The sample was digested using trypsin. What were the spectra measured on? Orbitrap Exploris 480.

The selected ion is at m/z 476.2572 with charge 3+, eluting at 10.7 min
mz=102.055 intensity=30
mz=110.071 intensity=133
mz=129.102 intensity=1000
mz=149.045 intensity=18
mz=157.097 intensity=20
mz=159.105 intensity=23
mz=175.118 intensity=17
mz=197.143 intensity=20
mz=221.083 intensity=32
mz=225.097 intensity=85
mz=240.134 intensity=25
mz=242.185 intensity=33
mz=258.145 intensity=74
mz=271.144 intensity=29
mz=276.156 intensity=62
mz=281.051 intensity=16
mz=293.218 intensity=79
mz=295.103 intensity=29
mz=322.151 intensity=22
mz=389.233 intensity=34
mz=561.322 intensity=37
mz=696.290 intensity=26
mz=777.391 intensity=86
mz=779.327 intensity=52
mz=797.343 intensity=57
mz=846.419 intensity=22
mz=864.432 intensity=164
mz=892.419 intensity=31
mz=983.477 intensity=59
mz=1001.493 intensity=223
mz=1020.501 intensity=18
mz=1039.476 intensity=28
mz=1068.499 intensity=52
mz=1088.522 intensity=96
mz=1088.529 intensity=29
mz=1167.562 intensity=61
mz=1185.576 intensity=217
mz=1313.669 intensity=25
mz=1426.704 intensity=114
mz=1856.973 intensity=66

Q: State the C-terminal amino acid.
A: Lysine (K).

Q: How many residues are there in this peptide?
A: 13 amino acid residues.

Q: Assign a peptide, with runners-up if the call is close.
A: LKPSHSSEATIEK [0.99]

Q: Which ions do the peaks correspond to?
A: immonium E (102.055); immonium H (110.071); y1-H2O (129.102); int SH (225.097); b2 (242.185); y2-H2O (258.145); y2 (276.156); int PSH (322.151); y3 (389.233); y5 (561.322); y7 (777.391); y8-H2O (846.419); y8 (864.432); y9-H2O (983.477); y9 (1001.493); b10-H2O (1020.501); y10 (1088.522); y11-H2O (1167.562); y11 (1185.576); y12 (1313.669)